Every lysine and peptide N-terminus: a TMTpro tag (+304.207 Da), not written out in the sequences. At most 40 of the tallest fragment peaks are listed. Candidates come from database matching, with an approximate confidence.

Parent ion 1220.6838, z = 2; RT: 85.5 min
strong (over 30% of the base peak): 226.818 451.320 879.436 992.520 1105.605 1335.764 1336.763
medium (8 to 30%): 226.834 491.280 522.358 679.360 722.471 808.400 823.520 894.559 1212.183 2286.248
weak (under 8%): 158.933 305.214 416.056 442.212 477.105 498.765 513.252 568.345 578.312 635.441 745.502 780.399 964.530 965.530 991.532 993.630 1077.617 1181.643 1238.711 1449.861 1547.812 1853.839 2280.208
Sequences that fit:
- GESTEALLPNMVATSLAK (high, 99%)
Elemental formula: C94[13C]14H184N22[15N]4O34S
Calculated mass: 2439.3540 Da
Bond coverage: 15 of 17
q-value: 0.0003
Ion assignments: 305.21 = cleaved tag | 442.21 = int PNMV | 451.32 = y1 | 491.28 = b2 | 513.25 = int PNMVA | 522.36 = y2 | 578.31 = b3 | 635.44 = y3 | 679.36 = b4 | 722.47 = y4 | 808.40 = b5 | 823.52 = y5 | 879.44 = b6 | 894.56 = y6 | 964.53 = a7 | 992.52 = b7 | 993.63 = y7 | 1077.62 = a8 | 1105.61 = b8 | 1212.18 = precursor-NH3^2 | 1238.71 = y9 | 1335.76 = y10 | 1336.76 = y10 M+1

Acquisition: Protease for the digest: trypsin. MS instrument: Orbitrap Fusion Lumos.